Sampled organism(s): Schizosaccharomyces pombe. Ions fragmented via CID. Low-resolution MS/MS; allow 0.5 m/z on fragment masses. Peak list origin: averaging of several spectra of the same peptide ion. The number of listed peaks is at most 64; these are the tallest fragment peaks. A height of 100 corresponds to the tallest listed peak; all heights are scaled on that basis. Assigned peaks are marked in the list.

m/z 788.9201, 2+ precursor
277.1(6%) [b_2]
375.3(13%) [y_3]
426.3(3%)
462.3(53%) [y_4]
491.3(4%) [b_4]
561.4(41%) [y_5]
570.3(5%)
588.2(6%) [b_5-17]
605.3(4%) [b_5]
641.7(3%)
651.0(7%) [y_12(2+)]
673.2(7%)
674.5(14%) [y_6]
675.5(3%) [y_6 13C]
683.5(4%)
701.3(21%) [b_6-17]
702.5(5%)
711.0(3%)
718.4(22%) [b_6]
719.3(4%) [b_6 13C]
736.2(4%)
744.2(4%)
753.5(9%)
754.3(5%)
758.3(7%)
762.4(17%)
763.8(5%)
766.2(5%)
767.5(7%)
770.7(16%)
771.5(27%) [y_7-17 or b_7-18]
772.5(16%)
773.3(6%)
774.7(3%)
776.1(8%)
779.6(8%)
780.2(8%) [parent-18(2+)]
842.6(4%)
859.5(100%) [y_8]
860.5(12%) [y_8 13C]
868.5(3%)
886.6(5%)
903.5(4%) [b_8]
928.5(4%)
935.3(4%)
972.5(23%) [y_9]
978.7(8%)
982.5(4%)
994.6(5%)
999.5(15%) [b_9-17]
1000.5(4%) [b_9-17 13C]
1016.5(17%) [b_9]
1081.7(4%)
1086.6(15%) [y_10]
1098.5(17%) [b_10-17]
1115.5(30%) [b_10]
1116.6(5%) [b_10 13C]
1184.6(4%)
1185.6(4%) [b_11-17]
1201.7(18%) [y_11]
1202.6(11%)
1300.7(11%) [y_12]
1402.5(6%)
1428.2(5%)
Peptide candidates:
* FEVDNIANIVSSLR, 99%
Mods: none
Molecular formula: C69H113N19O23
Monoisotopic mass: 1575.8257 Da
Matched intensity: 70%
Bonds covered: 9 of 13
Protein: Tyrosine-protein phosphatase 3 (pyp3, P32587)
Protein positions: 256-269
Species: Schizosaccharomyces pombe